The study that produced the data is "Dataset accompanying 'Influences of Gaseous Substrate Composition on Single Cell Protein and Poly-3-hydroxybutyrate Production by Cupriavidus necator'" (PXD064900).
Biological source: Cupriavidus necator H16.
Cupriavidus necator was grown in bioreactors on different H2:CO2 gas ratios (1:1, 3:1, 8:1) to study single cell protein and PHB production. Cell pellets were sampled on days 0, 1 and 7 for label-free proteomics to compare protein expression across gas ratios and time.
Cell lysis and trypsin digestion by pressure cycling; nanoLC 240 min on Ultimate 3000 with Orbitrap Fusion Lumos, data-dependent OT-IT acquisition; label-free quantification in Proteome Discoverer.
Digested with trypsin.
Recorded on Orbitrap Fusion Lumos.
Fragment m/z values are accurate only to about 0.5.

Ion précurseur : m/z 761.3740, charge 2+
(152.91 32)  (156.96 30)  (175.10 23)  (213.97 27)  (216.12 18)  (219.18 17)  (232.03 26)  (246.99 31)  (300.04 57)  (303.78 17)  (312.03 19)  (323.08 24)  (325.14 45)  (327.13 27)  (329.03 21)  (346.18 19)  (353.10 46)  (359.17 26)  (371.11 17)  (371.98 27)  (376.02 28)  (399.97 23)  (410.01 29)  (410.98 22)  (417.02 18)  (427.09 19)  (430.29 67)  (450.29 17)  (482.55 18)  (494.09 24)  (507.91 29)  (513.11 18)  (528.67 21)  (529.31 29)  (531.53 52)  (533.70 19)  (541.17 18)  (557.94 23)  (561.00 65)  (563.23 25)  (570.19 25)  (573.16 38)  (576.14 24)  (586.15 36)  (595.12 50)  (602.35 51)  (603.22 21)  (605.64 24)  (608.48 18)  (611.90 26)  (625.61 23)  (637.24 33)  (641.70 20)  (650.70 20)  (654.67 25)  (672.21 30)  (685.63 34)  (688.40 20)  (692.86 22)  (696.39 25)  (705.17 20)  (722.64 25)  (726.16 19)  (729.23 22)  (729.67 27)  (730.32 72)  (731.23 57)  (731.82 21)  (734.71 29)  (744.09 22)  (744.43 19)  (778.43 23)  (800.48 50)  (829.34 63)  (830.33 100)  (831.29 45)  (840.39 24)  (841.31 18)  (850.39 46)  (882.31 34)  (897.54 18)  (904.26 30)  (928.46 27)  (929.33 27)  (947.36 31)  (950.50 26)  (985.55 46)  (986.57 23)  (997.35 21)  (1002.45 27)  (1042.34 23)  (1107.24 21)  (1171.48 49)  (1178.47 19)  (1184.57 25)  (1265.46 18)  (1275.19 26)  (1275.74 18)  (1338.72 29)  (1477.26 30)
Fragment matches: 175.10 y1 | 232.03 y2 | 602.35 y5 | 730.32 y6 | 829.34 y7 | 928.46 y8 | 611.90 y10++ | 300.04 b3 | 213.97 y2-H2O | 327.13 y3-H2O | 576.14 b5-H2O | 156.96 a2 or y1-H2O | 603.22 y5 isotope
Top candidate: ALDM(ox)M(ox)VVQQELGR, 90%
Mods: oxidation on M4 and oxidation on M5 | Theoretical neutral mass: 1520.7327 Da | Precursor error: +0.5 ppm | Share of listed intensity explained: 16% | Bond coverage: 7 of 12 | Protein match: Acyl-CoA dehydrogenase (H16_A1068, Q0KCR2) | Position in protein: 68-80 | Species: Cupriavidus necator | Residues the ladder does not order: A1-D3, Q9-L11